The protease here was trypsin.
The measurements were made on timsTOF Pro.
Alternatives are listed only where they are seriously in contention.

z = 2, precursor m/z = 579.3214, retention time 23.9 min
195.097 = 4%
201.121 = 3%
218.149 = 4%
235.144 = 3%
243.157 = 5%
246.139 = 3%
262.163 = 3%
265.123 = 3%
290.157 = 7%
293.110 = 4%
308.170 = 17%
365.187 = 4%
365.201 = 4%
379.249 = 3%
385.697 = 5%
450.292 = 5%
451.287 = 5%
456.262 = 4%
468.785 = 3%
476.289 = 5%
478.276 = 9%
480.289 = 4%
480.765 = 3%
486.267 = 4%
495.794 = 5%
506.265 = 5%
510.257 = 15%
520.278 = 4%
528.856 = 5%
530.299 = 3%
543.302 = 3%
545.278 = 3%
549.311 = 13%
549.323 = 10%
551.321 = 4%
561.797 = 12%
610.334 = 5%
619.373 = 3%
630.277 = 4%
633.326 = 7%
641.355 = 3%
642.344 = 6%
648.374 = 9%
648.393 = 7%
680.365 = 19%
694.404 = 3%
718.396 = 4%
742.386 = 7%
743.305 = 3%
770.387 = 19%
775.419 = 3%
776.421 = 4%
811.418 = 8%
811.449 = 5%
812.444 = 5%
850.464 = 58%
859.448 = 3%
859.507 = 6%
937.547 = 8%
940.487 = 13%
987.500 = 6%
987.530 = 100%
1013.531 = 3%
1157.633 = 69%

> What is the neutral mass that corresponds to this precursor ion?
1156.628 Da, i.e. (m/z − 1.00728) × 2.

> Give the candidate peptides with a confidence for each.
1. AVHGLAVYEAK, secure, 99%

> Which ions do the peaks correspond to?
{"y(2)-NH3": 201.121, "y(2)": 218.149, "b(3)-H2O": 290.157, "int(YE)": 293.110, "b(3)": 308.170, "b(4)": 365.187, "b(5)": 478.276, "b(10)²⁺": 506.265, "y(4)": 510.257, "b(6)": 549.311, "b(7)": 648.374, "y(6)": 680.365, "y(7)-NH3": 776.421, "b(8)": 811.449, "y(8)": 850.464, "b(9)": 940.487, "y(9)": 987.530, "precursor": 1157.633}